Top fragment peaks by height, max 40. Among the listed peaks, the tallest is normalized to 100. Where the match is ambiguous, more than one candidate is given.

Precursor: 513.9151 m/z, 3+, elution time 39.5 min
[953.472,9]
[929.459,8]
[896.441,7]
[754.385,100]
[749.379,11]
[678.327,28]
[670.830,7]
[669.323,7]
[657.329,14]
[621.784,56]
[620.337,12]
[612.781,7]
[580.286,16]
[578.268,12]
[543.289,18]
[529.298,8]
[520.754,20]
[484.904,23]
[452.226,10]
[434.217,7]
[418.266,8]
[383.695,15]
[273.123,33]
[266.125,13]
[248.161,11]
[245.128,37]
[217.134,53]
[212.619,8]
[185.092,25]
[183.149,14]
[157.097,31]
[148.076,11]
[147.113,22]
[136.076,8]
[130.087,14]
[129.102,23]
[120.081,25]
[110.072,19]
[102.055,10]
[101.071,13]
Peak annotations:
  147.113 y(1)
  620.337 y(5)
  749.379 y(6)
  896.441 y(7)
  953.472 y(8)
  520.754 y(9)(2+)
  578.268 y(10)(2+)
  621.784 y(11)(2+)
  678.327 y(12)(2+)
  484.904 y(13)(3+)
  185.092 b(2)
  129.102 y(1)-H2O
  130.087 y(1)-NH3
  612.781 y(11)-H2O(2+)
  669.323 y(12)-H2O(2+)
  157.097 a(2)
  102.055 imm. E
  120.081 imm. F
Shortlist:
1. SPLSDSGFETRSEK [0.99]
Formula: C64H102N18O26 | Calculated monoisotopic mass: 1538.7213 Da | Precursor mass error: +1.4 ppm | Share of listed intensity explained: 44% | Bonds covered: 10 of 13 | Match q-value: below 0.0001 | Protein's organism: Mus musculus

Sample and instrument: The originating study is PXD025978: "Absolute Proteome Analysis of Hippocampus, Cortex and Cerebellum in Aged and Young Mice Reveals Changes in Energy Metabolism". The biological material was derived from Mus musculus. Sample details: strain: C57BL/10J; extract: SDS lysate, MED FASP LysC and trypsin digest. Proteins were digested with trypsin. The peptide ions were fragmented by HCD; the mass spectrometer was Q Exactive HF.